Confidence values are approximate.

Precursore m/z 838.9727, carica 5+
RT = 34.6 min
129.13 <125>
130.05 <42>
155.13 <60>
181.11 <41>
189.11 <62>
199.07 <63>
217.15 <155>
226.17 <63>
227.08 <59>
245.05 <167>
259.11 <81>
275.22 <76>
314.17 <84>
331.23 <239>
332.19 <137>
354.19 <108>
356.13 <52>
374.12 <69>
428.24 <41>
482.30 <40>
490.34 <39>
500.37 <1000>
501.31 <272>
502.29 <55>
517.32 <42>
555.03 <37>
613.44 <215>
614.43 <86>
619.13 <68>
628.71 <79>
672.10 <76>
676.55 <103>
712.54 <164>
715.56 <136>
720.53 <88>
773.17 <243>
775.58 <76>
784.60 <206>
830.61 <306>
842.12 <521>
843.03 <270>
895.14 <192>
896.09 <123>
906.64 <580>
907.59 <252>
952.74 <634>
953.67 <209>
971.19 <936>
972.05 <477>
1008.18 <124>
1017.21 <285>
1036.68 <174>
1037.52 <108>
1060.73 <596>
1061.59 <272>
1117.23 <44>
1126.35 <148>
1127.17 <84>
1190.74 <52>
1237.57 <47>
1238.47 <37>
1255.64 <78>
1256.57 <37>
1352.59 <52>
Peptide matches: {"KMAPPPKEVEEDSEDEEMSEDEDDSSGEEEVVIPQKK": "99%"}
Chemical formula: C172H272N42O75S2
Mass error: +1.6 ppm
Explained intensity: 68%
Bond coverage: 20 of 36
Protein: Nucleolin (Ncl, P09405)
Residues: 16-52
Stretches of unproven order: K1-A3, P5-E11, S13-E14, S26-V31, P34-Q35
Annotation:
- y2, 275.22
- y4, 500.37
- y5, 613.44
- y6, 712.54
- y12^2+, 672.10
- y13^2+, 715.56
- y14^2+, 773.17
- y15^2+, 830.61
- y16^2+, 895.14
- y17^2+, 952.74
- y18^2+, 1017.21
- y19^2+, 1060.73
- y20^2+, 1126.35
- b3, 331.23
- b4, 428.24
- b11^2+, 619.13
- b12^2+, 676.55
- b14^2+, 784.60
- b15^2+, 842.12
- b16^2+, 906.64
- b17^2+, 971.19
- b18^2+, 1036.68
- y1-H2O, 129.13
- y4-H2O, 482.30
- y18-H2O^2+, 1008.18
- y20-H2O^2+, 1117.23
- b3-NH3, 314.17
- y4 iso1, 501.31
- y5 iso1, 614.43

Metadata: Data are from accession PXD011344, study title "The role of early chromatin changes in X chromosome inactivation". Sample species: Mus musculus. Experimental condition: strain: TX1072 female embryonic stem cell line or derived clone; material: embryonic stem cell nuclear extract; extract: anti-FLAG immunoprecipitation, on-bead digest. The peptides come from proteins digested with trypsin. Instrument and fragmentation method: Orbitrap Fusion, HCD. Fragments were measured at unit resolution, so match them within 0.5 m/z.